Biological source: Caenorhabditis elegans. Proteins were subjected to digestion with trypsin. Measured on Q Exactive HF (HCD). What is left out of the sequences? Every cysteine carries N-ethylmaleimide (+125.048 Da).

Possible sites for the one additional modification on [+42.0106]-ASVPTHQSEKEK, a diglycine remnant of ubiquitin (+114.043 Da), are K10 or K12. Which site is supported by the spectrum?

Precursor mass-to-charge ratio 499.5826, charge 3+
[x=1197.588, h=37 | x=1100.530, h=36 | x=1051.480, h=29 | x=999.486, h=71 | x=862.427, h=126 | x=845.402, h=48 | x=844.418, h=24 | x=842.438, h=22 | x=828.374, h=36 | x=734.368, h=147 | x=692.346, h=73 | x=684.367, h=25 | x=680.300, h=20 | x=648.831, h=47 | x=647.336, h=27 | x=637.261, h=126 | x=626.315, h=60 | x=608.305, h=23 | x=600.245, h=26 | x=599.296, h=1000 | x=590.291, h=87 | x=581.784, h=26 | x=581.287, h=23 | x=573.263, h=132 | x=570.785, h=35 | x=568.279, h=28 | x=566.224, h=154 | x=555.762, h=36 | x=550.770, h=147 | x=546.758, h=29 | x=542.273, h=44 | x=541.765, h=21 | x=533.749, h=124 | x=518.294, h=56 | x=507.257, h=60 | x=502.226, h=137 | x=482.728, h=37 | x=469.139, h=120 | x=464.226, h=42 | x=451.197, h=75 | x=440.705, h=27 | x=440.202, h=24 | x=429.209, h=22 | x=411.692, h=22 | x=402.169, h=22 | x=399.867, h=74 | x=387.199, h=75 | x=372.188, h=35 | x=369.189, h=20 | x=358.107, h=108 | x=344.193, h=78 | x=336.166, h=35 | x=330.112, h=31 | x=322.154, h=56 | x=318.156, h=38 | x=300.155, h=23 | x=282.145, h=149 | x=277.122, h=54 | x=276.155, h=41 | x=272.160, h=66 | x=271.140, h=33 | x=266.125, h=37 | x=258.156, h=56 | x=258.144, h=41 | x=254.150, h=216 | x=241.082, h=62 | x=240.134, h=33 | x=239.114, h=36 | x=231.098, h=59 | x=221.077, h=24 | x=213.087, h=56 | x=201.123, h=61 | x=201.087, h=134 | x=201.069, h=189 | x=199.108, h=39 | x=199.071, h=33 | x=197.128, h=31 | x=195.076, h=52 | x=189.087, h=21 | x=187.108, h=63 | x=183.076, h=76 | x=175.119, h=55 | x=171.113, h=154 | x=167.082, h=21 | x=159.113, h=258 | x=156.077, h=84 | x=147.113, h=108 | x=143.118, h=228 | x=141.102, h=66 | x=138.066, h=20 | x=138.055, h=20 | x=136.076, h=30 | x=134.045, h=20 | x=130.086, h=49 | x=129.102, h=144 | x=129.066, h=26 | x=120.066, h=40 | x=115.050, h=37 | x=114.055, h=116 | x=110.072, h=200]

The site is K10, and the peptide is written [+42.0106]-ASVPTHQSEK[+114.0429]EK. The ion evidence from y(1) at 147.113 and y(2) at 276.155 matches a modified K10 and not a modification on K12.

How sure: near certain, 99%
Assignments:
147.113,y(1)
276.155,y(2)
518.294,y(3)
647.336,y(4)
734.368,y(5)
862.427,y(6)
999.486,y(7)
1100.530,y(8)
550.770,y(8)(2+)
1197.588,y(9)
599.296,y(9)(2+)
399.867,y(9)(3+)
648.831,y(10)(2+)
692.346,y(11)(2+)
114.055,b(1)
201.087,b(2)
300.155,b(3)
129.102,y(1)-18
130.086,y(1)-17
258.144,y(2)-18
844.418,y(6)-18
845.402,y(6)-17
541.765,y(8)-18(2+)
590.291,y(9)-18(2+)
183.076,b(2)-18
282.145,b(3)-18
272.160,a(3)
159.113,internal SV-28
171.113,internal PT-28
187.108,internal SV
197.128,internal VP
199.108,internal PT
239.114,internal TH
266.125,internal HQ
318.156,internal PTH-18
336.166,internal PTH
344.193,internal EK[+114.0429]-28
372.188,internal EK[+114.0429]
464.226,internal PTHQ
680.300,internal PTHQSE
110.072,H immonium